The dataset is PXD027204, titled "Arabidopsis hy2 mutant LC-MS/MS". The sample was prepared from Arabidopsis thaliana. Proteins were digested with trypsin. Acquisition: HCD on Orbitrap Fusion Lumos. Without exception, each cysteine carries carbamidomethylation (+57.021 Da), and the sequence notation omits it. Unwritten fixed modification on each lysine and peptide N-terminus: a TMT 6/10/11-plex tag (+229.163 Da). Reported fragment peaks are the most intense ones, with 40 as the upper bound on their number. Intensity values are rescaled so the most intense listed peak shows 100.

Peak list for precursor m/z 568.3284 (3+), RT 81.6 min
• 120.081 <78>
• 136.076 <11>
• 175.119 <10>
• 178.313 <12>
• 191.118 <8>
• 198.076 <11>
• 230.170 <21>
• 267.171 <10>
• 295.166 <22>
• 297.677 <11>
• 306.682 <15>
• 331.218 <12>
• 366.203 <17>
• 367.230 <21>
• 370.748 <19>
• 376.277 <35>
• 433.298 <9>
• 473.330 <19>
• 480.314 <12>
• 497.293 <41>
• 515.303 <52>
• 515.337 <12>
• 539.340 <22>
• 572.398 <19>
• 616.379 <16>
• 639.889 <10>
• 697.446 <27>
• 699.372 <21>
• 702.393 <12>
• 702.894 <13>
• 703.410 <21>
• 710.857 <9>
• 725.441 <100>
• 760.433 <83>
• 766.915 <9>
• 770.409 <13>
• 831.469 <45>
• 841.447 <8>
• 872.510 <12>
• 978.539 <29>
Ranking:
1. TPSPIFAGSTGGLLR (prob. 0.99)
Chemical formula: C74[13C]4H128N19[15N]O22; Theoretical neutral mass: 1701.9617 Da; Mass error: +1.0 ppm; Explained intensity: 59%; Observed mass: 1701.963 Da; Specificity: one end was not made by the enzyme; Residues the ladder does not order: P2-S3, P4-I5, T10-L14
Ion assignments: 175.119 is y1 | 616.379 is y6 | 703.410 is y7 | 760.433 is y8 | 831.469 is y9 | 978.539 is y10 | 331.218 is b1 | 515.303 is b3 | 725.441 is b5 | 872.510 is b6 | 497.293 is b3-H2O | 697.446 is a5 | 120.081 is Imm-F | 230.170 is whole tag